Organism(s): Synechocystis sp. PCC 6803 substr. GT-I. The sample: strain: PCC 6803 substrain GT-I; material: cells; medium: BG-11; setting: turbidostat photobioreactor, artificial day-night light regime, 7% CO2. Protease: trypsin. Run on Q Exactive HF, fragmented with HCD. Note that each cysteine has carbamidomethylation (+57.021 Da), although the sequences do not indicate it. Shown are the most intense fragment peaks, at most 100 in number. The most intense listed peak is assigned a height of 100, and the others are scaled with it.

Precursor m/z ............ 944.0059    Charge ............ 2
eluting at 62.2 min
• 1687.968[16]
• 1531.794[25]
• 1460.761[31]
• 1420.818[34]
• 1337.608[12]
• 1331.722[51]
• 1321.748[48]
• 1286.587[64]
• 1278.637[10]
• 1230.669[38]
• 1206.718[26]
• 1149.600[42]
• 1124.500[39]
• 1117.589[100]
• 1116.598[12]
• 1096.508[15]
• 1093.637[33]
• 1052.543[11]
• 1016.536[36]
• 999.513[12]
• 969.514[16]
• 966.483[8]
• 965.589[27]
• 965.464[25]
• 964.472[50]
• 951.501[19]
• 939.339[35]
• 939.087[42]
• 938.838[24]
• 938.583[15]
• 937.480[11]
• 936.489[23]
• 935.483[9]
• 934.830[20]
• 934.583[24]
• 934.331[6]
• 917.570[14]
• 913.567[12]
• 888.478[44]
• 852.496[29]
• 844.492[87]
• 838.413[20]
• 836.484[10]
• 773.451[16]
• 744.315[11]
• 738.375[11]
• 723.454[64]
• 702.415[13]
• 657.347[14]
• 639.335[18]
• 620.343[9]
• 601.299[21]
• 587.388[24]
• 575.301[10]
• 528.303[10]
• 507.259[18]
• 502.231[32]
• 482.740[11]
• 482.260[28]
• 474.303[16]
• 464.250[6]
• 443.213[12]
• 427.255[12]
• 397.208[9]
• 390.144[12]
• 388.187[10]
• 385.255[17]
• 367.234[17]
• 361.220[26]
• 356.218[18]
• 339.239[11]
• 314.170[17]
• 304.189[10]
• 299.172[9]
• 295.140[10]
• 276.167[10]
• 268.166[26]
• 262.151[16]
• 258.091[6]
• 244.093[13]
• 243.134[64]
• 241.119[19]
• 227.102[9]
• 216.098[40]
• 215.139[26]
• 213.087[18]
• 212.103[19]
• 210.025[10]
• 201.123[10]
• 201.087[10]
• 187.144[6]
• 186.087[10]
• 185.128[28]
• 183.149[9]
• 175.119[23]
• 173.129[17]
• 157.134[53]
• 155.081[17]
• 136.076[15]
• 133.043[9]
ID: LEIAETLTQN(+0.98)ADLIVSR (prob. 99%)
Modified residues: deamidation on N10
Molecular formula: C81H139N21O30
Monoisotopic mass: 1885.9997 Da
Precursor mass error: -1.3 ppm
Matched intensity: 29%
Cleavages seen: 15 of 16
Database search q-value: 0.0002
Taxon: Synechocystis sp.
Peak annotations: [(175.119, "y1"), (215.139, "a2"), (243.134, "b2"), (262.151, "y2"), (314.170, "internal EIA"), (356.218, "b3"), (361.220, "y3"), (427.255, "b4"), (443.213, "internal EIAE"), (474.303, "y4"), (587.388, "y5"), (639.335, "b6-H2O"), (657.347, "b6"), (702.415, "y6"), (773.451, "y7"), (888.478, "y8"), (999.513, "y9-NH3"), (1016.536, "y9"), (1117.589, "y10"), (1230.669, "y11"), (1331.722, "y12"), (1460.761, "y13"), (1531.794, "y14")]